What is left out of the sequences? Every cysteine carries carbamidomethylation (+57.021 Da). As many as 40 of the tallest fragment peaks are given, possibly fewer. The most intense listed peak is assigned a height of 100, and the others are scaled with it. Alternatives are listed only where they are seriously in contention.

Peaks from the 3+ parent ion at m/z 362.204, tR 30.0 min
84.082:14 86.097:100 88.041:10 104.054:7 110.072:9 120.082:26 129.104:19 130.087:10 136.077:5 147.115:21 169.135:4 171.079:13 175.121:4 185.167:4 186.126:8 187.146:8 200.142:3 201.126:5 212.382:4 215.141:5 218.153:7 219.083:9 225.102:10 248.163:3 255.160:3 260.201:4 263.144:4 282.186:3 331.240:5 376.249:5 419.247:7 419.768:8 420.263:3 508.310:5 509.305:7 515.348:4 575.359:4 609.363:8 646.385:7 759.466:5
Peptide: DMSHVALLAK, 0.99
Modifications: none; Intensity explained: 62%; Backbone bonds with an ion: 5 of 9; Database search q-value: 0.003; From protein: Coatomer subunit alpha (COPA, P53621); Organism: Homo sapiens; Cleavage: one end was not made by the enzyme; Stretches of unproven order: D1-M2, H4-L7
Peaks accounted for:
L/I immonium	86.097
y1	147.115
y1-H2O	129.104
K-NH3 immonium	84.082
y1-NH3	130.087
internal SH	225.102
a1	88.041
H immonium	110.072
a2	219.083
y8^2	419.768
M immonium	104.054
y2	218.153
y3	331.240
y2-NH3	201.126
y7^2	376.249
y2-H2O	200.142

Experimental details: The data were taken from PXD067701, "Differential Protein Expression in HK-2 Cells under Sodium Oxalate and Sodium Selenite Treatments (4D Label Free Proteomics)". Species: Homo sapiens. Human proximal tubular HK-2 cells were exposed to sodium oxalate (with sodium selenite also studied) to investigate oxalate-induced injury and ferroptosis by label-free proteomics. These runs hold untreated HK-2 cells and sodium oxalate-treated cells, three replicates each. Experimental condition: strain: HK-2; material: cells; treatment: sodium oxalate. Digestion protease: trypsin. Measured on Q Exactive (HCD).